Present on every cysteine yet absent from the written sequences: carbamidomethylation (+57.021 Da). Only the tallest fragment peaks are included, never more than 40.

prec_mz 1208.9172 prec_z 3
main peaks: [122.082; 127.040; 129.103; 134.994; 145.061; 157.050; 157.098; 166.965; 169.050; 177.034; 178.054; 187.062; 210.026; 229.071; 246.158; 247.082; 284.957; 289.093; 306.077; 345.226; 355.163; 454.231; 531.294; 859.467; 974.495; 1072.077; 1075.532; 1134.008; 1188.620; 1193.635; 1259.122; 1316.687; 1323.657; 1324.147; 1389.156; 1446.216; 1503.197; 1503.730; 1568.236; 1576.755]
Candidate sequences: {"GVESVFDIMEMEDEERNALLQLTDSQIADVAR as its M+1 isotope": 0.90}
Modifications: none; Chemical formula: C152H247N41O57S2; From protein: U5 small nuclear ribonucleoprotein 200 kDa helicase (SNRNP200, O75643); Protein positions: 1978-2009; Taxon: Homo sapiens
Fragment annotation: a2 (129.103) | b2 (157.098) | y2 (246.158) | y3 (345.226) | b4-18 (355.163) | b5-18 (454.231) | y5 (531.294) | y8 (859.467) | y9 (974.495) | y10 (1075.532) | y11 (1188.620) | y22^2 (1259.122) | y12 (1316.687) | y23^2 (1323.657) | y24^2 (1389.156) | y27-17^2 (1568.236) | y27^2 (1576.755)

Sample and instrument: The sample was obtained from Homo sapiens. Experimental condition: strain: HEK293; material: cells; method: affinity purification LC-MS/MS, Q Exactive; treatment: GST control bait. Digestion: trypsin. Acquired with HCD fragmentation.